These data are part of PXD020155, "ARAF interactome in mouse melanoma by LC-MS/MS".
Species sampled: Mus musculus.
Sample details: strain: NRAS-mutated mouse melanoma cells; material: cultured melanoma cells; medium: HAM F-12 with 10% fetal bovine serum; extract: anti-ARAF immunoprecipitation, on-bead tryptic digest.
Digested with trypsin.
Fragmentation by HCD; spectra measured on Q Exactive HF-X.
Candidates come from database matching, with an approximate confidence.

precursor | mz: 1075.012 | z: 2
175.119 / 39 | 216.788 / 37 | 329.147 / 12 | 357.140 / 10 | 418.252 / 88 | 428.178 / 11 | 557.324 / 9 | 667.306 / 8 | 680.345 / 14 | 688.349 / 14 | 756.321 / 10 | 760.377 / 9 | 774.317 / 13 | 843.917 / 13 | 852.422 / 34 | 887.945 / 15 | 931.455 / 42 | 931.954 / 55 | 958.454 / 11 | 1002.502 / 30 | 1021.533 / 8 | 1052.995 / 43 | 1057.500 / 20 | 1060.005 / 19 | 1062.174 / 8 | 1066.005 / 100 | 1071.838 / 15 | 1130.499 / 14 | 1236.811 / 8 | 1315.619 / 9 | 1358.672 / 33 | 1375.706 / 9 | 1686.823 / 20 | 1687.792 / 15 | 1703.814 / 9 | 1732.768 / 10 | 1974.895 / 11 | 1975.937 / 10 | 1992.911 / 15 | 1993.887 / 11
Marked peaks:
175.119: y1
418.252: y3
680.345: y5
1375.706: y12
688.349: y12 2+
760.377: y14 2+
1703.814: y16
852.422: y16 2+
887.945: y17 2+
931.455: y18 2+
774.317: b9
1130.499: b13
1974.895: b20
1002.502: y8-NH3
1358.672: y12-NH3
1686.823: y16-NH3
843.917: y16-NH3 2+
357.140: b4-H2O
428.178: b5-H2O
756.321: b9-H2O
1066.005: precursor-H2O 2+
329.147: internal-PSGS
931.954: y18 2+ iso1
Match: ASESAPSGSPSATPLEFDSRR (90%)
Calculated monoisotopic mass: 2148.0083 Da
Cleavages seen: 9 of 20
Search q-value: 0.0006
Measured neutral mass: 2148.009 Da